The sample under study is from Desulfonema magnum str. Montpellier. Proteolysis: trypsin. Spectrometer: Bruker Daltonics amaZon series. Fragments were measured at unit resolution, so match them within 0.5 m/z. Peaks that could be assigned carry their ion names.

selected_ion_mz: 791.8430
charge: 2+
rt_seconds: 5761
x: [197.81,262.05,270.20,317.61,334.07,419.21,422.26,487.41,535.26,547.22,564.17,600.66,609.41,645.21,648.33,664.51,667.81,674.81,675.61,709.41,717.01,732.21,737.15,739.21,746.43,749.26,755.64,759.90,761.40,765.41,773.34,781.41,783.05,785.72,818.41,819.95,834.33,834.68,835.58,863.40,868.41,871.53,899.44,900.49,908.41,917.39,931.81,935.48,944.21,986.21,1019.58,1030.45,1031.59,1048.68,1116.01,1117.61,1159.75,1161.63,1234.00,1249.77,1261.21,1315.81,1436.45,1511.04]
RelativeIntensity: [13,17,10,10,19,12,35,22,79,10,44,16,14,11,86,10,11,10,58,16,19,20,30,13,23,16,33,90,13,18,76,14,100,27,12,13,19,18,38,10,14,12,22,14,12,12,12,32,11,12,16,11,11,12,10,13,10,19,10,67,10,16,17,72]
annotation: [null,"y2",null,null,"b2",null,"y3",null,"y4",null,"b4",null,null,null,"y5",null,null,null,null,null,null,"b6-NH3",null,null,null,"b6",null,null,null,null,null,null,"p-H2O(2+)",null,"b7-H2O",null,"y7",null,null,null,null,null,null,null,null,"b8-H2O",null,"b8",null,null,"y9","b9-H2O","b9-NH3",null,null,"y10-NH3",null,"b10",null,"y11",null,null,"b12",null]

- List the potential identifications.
  #1 WM[Oxidation]DDGQSVLLC[Carbamidomethyl]DK, 90%
#2 W[Oxidation]MDDGQSVLLC[Carbamidomethyl]DK, 5%

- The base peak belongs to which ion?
  At m/z 783.05: p-H2O(2+), corresponding to the whole peptide after loss of water.

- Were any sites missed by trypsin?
  None present.